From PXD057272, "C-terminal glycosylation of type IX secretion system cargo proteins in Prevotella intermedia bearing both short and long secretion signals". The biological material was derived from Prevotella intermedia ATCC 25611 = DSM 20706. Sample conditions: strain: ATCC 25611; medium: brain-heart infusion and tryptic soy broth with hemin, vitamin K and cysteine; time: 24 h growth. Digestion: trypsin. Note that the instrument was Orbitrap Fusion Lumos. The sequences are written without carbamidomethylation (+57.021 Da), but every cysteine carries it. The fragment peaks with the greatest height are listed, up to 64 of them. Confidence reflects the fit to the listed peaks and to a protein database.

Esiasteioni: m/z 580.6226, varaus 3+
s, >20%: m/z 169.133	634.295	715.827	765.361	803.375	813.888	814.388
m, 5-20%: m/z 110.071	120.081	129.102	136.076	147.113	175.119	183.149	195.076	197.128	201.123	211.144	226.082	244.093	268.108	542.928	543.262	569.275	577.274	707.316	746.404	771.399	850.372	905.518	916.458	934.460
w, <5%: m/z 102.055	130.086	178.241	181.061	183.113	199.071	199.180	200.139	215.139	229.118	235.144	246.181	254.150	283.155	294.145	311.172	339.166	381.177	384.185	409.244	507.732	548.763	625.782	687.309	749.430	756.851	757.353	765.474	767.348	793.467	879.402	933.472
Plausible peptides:
1. IPVYNGSLECEFRR	firm, 99%
Chemical formula: C76H118N22O23S
Monoisotopic mass: 1738.8461 Da
Precursor mass error: -0.1 ppm
Cleavages seen: 8 of 13
Precursor neutral mass: 1738.846 Da
Annotation: 102.06 imm. E, 120.08 imm. F, 136.08 imm. Y, 169.13 internal-PV-CO, 175.12 y1, 183.11 internal-SL-H2O, 183.15 a2, 197.13 internal-PV, 201.12 internal-SL, 211.14 b2, 384.19 y5++, 542.93 y13+++, 543.26 y13+++ 13C, 548.76 y8++, 577.27 y9++, 625.78 y10-NH3++, 634.30 y10++, 707.32 y11-NH3++, 715.83 y11++, 756.85 y12-NH3++, 757.35 y12-NH3++ 13C, 765.36 y12++, 813.89 y13++, 814.39 y13++ 13C
Apparently also in the isolation window: ENLSFCYVK (2+, m/z 580.28): 147.11 y1, 244.09 b2, 246.18 y2, 409.24 y3, 569.28 y4, 803.38 y6, 916.46 y7